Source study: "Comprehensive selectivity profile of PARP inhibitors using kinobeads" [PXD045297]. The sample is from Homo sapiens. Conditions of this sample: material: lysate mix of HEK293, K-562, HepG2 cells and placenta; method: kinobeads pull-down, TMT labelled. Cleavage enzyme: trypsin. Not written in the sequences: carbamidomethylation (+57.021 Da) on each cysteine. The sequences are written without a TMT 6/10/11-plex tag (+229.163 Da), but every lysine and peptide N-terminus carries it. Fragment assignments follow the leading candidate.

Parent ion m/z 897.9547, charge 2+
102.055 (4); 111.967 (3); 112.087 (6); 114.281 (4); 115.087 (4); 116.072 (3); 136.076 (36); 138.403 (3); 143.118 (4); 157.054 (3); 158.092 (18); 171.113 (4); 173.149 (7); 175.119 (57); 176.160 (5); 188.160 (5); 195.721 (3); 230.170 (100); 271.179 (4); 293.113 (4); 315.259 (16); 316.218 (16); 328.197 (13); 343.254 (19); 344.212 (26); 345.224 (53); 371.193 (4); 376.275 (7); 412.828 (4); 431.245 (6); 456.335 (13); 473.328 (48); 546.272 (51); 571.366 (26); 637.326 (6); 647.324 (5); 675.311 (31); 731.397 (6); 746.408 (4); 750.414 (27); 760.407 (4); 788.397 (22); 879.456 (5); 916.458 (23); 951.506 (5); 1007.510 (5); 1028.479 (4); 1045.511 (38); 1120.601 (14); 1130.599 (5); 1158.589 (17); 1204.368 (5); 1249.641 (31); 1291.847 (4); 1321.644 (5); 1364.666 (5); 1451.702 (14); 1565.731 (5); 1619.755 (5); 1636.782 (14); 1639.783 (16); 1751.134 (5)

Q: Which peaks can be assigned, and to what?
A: 102.06 -> immonium E; 112.09 -> immonium R-NH3; 136.08 -> immonium Y; 143.12 -> GL-CO internal; 158.09 -> y1-NH3; 171.11 -> GL internal; 175.12 -> y1; 230.17 -> whole tag; 271.18 -> y2-NH3; 293.11 -> YE internal; 316.22 -> a1; 328.20 -> y3-NH3; 344.21 -> b1; 345.22 -> y3; 371.19 -> ELQ internal; 431.25 -> b2; 546.27 -> b3; 637.33 -> y5; 675.31 -> b4; 750.41 -> y6; 760.41 -> a5; 788.40 -> b5; 879.46 -> y7; 916.46 -> b6; 1007.51 -> y8; 1028.48 -> b7-NH3; 1120.60 -> y9; 1158.59 -> b8; 1249.64 -> y10; 1321.64 -> b9; 1364.67 -> y11; 1451.70 -> y12

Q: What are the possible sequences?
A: NSDELQELYEGLR
Confidence: 0.99
Could also be: none in contention

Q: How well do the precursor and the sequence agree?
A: The theoretical value, m/z 897.9572, yields a relative error of -2.8 ppm.

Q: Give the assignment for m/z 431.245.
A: The ion b2 gives the peak at m/z 431.245; it corresponds to the first 2 residues (NS), charge 1+.